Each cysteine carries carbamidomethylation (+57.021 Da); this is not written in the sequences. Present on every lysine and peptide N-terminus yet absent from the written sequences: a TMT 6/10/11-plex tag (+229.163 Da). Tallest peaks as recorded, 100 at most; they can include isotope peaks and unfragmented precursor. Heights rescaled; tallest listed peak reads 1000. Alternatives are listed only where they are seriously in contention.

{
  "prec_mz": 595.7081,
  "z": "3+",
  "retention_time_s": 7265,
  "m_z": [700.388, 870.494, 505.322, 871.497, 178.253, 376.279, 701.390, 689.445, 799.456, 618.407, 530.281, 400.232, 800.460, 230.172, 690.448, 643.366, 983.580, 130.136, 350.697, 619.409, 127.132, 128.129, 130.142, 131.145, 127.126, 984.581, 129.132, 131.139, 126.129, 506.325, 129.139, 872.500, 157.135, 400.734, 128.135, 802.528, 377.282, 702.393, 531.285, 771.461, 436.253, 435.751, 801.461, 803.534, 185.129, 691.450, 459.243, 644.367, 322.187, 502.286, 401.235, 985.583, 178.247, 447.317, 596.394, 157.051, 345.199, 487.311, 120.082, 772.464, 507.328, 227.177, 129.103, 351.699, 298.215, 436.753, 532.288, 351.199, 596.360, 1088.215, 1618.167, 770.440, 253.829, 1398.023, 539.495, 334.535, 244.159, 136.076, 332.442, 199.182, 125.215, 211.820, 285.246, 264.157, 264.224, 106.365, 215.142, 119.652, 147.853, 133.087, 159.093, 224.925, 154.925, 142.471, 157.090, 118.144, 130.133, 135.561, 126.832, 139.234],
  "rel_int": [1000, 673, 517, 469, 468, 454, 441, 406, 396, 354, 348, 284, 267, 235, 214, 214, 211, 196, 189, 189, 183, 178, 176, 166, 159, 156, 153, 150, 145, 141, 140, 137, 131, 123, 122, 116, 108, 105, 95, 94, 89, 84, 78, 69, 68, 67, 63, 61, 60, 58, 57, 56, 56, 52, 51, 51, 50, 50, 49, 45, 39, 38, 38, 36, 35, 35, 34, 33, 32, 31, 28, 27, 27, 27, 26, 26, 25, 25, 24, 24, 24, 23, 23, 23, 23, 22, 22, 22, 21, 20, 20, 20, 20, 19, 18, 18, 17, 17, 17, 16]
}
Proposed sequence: DNAIGVALLALEK
Reliability: 0.99
Other possibilities: nothing close
Modified residues: only the fixed ones
Theoretical neutral mass: 1784.0813 Da
Mass error: +11.8 ppm
Explained intensity: 81%
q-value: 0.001
Protein: N(6)-L-threonylcarbamoyladenine synthase (Dhaf_3503, B8FQ60)
Residues: 299-311
Protein's organism: Desulfitobacterium hafniense
Observed mass: 1784.102 Da
What each peak is:
  376.279 y1
  505.322 y2
  618.407 y3
  689.445 y4
  802.528 y5
  345.199 b1
  459.243 b2
  530.281 b3
  643.366 b4
  700.388 b5
  799.456 b6
  870.494 b7
  983.580 b8
  487.311 y2-H2O
  244.159 y2-H2O++
  502.286 a3
  771.461 a6
  157.135 internal AI-CO
  185.129 internal AI
  199.182 internal LL-CO
  227.177 internal LL
  298.215 internal ALL
  230.172 tag ion
  126.129 reporter ion
  127.126 reporter ion
  127.132 reporter ion
  128.129 reporter ion
  128.135 reporter ion
  129.132 reporter ion
  129.139 reporter ion
  130.133 reporter ion
  130.136 reporter ion
  130.142 reporter ion
  131.139 reporter ion
  131.145 reporter ion
  377.282 y1 M+1
  506.325 y2 M+1
  507.328 y2 M+2
  531.285 b3 M+1
  532.288 b3 M+2
  619.409 y3 M+1
  644.367 b4 M+1
  690.448 y4 M+1
  691.450 y4 M+2
  701.390 b5 M+1
  702.393 b5 M+2
  772.464 a6 M+1
  800.460 b6 M+1
  801.461 b6 M+2
  803.534 y5 M+1
  871.497 b7 M+1
  872.500 b7 M+2
  984.581 b8 M+1
  985.583 b8 M+2

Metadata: The origin of the sample is Desulfitobacterium hafniense DCB-2. Digestion of the proteins employed trypsin. The peptide ions were fragmented by HCD; the mass spectrometer was Orbitrap Fusion Lumos.